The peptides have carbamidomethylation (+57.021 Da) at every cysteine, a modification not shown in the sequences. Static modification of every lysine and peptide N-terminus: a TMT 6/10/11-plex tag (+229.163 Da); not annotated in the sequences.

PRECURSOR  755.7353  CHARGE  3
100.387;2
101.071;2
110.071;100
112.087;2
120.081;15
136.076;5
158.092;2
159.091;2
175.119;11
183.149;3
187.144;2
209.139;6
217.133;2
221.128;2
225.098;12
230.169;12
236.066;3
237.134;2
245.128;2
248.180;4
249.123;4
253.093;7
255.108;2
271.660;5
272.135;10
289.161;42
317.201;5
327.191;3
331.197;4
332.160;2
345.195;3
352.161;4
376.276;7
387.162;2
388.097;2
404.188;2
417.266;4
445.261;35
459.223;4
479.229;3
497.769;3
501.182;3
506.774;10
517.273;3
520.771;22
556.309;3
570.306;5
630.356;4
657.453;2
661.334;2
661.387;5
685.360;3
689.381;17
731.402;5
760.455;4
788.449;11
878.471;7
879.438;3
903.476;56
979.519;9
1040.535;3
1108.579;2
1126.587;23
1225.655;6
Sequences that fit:
  SQPFVDHVFTFTILDNR (0.99)
Precursor error: +2.1 ppm | Bonds covered: 15 of 16 | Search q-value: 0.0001 | Observed mass: 2264.184 Da
Peak labels: [(101.071, "imm Q"), (110.071, "imm H"), (112.087, "imm R-17"), (120.081, "imm F"), (158.092, "y1-17"), (175.119, "y1"), (209.139, "HV-28 internal"), (217.133, "PF-28 internal"), (221.128, "FT-28 internal"), (225.098, "DH-28 internal"), (230.169, "whole tag"), (237.134, "HV internal"), (245.128, "PF internal"), (249.123, "FT internal"), (253.093, "DH internal"), (272.135, "y2-17"), (289.161, "y2"), (317.201, "b1"), (352.161, "VDH internal"), (387.162, "y3-17"), (404.188, "y3"), (417.266, "a2"), (445.261, "b2"), (459.223, "PFVD internal"), (517.273, "y4"), (520.771, "b7^2+"), (570.306, "b8^2+"), (630.356, "y5"), (661.387, "a4"), (685.360, "b10-18^2+"), (689.381, "b4"), (731.402, "y6"), (760.455, "a5"), (788.449, "b5"), (878.471, "y7"), (903.476, "b6"), (979.519, "y8"), (1040.535, "b7"), (1108.579, "y9-18"), (1126.587, "y9"), (1225.655, "y10")]

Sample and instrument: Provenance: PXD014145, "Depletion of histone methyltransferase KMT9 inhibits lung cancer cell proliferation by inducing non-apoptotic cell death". The sample was obtained from Homo sapiens. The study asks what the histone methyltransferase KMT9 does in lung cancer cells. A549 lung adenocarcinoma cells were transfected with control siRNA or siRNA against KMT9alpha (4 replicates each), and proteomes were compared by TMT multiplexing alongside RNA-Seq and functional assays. Conditions of this sample: strain: A549; material: cells; time: 3 days after transfection; medium: DMEM with 10% fetal calf serum; mixed conditions: siControl and siKMT9alpha knock-down, 4 replicates each. Digestion enzyme: trypsin. Acquisition details: instrument Q Exactive, fragmentation HCD.